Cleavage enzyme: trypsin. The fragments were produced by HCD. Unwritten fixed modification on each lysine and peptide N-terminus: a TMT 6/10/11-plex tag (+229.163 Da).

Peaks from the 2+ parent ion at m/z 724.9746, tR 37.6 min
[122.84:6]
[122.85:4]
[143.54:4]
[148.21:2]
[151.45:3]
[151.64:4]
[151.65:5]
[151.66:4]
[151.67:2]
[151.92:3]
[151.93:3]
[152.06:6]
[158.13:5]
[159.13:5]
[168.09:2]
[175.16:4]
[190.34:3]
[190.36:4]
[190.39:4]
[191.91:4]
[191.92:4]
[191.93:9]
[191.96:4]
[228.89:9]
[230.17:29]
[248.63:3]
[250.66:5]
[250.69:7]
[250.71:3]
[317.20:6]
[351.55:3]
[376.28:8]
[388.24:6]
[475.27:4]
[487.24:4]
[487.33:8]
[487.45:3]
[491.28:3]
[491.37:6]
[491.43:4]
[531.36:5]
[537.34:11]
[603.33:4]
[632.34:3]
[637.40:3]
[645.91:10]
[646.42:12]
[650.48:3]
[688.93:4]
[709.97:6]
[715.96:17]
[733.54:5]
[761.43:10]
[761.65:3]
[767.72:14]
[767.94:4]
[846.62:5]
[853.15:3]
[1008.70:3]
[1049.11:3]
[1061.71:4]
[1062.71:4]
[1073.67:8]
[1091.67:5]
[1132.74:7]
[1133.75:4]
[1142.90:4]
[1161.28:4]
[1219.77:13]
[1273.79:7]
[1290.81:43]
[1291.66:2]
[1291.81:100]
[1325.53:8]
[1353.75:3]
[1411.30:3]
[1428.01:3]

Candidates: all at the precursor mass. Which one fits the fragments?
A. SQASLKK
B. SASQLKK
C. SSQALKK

B = SASQLKK.

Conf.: 0.99
Identified fragments: whole tag = 230.17, b(1) = 317.20, y(1) = 376.28, b(2) = 388.24, b(3) = 475.27, y(5)++ = 531.36, b(6)++ = 537.34, b(4) = 603.33, parent-H2O++ = 715.96, y(2) = 733.54, y(3) = 846.62, y(5) = 1061.71, y(5) M+1 = 1062.71, b(6) = 1073.67, y(6) = 1132.74